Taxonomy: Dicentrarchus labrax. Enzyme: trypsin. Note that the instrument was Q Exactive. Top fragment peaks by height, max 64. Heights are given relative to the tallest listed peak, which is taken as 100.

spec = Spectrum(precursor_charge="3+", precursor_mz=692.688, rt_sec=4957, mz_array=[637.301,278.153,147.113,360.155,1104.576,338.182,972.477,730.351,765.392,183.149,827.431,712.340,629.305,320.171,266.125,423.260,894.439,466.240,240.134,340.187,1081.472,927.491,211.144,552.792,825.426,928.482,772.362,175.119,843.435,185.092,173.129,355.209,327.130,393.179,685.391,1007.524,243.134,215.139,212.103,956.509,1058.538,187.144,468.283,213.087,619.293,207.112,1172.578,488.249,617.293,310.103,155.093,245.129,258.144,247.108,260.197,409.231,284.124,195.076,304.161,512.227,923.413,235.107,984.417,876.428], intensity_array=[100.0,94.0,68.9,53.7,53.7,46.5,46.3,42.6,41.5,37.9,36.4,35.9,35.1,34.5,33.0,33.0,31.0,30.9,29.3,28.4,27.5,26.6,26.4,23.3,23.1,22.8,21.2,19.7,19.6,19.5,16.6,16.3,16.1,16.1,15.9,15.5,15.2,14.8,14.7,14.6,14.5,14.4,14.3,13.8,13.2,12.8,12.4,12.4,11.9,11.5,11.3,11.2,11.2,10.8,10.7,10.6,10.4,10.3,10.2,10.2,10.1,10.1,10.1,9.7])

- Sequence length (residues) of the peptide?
  Residues: 17.

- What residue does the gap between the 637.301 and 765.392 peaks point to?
  The residue mass of lysine (K) is 128.095, which matches the gap of 128.091.

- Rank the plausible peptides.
  SLHQYTLEPLEKPFDMK
Estimated probability: 99%

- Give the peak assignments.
  147.113 y1, 173.129 a2, 183.149 internal PL-CO, 187.144 internal TL-CO, 211.144 internal PL, 215.139 internal TL, 240.134 internal EK-H2O, 243.134 internal LE, 245.129 internal PF, 258.144 internal EK, 266.125 internal HQ, 278.153 y2, 320.171 b3-H2O, 338.182 b3, 340.187 internal LEP, 360.155 internal PFD, 393.179 y3, 466.240 b4, 468.283 internal PLEK, 488.249 internal KPFD, 552.792 y9^2+, 619.293 y5-H2O, 629.305 b5, 637.301 y5, 712.340 b6-H2O, 730.351 b6, 765.392 y6, 825.426 b7-H2O, 843.435 b7, 876.428 y7-H2O, 894.439 y7, 972.477 b8, 1007.524 y8, 1104.576 y9